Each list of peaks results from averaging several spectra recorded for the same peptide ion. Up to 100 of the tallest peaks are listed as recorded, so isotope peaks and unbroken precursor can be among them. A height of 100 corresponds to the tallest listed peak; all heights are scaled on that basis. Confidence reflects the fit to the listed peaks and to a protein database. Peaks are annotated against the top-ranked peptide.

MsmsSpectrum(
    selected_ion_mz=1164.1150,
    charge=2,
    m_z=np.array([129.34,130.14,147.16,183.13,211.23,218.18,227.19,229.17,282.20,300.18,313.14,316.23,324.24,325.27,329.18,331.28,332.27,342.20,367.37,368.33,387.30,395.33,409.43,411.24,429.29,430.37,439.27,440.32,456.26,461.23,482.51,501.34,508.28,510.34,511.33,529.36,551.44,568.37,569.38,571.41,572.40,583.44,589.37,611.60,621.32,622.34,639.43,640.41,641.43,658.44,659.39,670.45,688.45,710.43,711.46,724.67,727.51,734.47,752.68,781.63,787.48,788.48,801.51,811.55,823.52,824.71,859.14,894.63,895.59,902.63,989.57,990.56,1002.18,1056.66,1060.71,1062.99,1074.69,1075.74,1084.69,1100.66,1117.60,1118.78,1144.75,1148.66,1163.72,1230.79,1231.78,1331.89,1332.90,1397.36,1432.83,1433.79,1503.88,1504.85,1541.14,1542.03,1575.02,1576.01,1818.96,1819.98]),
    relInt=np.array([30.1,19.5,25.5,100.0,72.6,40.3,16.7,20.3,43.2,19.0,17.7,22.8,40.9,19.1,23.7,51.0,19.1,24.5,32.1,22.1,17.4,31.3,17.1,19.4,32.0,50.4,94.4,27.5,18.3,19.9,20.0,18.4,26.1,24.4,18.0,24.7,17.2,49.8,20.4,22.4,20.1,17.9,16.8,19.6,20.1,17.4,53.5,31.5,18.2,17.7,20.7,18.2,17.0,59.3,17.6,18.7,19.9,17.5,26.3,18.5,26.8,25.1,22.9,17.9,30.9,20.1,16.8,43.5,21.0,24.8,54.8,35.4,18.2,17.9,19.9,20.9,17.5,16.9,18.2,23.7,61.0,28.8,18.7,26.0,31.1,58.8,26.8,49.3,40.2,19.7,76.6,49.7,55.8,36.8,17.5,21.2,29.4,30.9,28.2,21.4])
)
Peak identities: y1 147.16 | y2 218.18 | y3 331.28 | y4 430.37 | y5 529.36 | y6 658.44 | y7 787.48 | y8 902.63 | y9 989.57 | y13 1433.79 | y14 1504.85 | b3 282.20 | b4 395.33 | b5 508.28 | b8 823.52 | b9 894.63 | y10-18 1100.66 | b7-18 734.47 | b8 isotope 824.71 | b9 isotope 895.59 | y9 isotope 990.56
Peptide: LAPILDEAATTLQ[Deamidated]SDEEVVIAK (0.99)
Mods: deamidation on Q13 | Chemical formula: C102H171N23O38 | Share of listed intensity explained: 24% | Source protein: Protein disulfide-isomerase (PDI, P52588) | Organism: Zea mays | Order taken from the database: L1-P3, D6-A8, T10-Q13

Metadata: Taxon: Zea mays. Fragmentation was done with HCD. The fragment scans are low resolution (about ±0.5 m/z).